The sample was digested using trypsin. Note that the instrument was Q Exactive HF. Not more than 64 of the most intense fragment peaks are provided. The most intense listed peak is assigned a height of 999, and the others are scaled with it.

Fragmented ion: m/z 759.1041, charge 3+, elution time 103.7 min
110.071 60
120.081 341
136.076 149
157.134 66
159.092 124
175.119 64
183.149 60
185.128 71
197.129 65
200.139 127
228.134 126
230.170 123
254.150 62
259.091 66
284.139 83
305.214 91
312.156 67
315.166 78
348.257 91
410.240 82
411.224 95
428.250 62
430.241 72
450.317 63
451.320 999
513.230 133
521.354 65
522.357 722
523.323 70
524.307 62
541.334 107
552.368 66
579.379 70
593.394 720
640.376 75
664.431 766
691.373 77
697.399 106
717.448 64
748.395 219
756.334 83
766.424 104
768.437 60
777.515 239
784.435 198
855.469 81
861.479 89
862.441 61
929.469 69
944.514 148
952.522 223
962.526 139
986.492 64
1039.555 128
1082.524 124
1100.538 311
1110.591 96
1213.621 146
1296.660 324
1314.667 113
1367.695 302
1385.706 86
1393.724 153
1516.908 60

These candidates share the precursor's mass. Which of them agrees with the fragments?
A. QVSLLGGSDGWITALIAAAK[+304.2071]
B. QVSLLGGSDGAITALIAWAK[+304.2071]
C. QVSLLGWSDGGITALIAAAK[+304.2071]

It's C: QVSLLGWSDGGITALIAAAK[+304.2071]. Tally of matched b and y ions: 13 for A, 6 for B and 15 for C.

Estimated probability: 0.99
What each peak is: internal AL-CO 157.13 | imm W 159.09 | internal AL 185.13 | a2 200.14 | b2 228.13 | whole tag 305.21 | b3 315.17 | b4-H2O 410.24 | b4-NH3 411.22 | b4 428.25 | y1 451.32 | y2 522.36 | b5-H2O 523.32 | b5-NH3 524.31 | b5 541.33 | y9-H2O^2+ 579.38 | y3 593.39 | y4 664.43 | b7-H2O 766.42 | y5 777.52 | b7 784.44 | b9 986.49 | b11-H2O 1082.52 | b11 1100.54 | b12 1213.62 | b13-H2O 1296.66 | b13 1314.67 | b14-H2O 1367.70 | b14 1385.71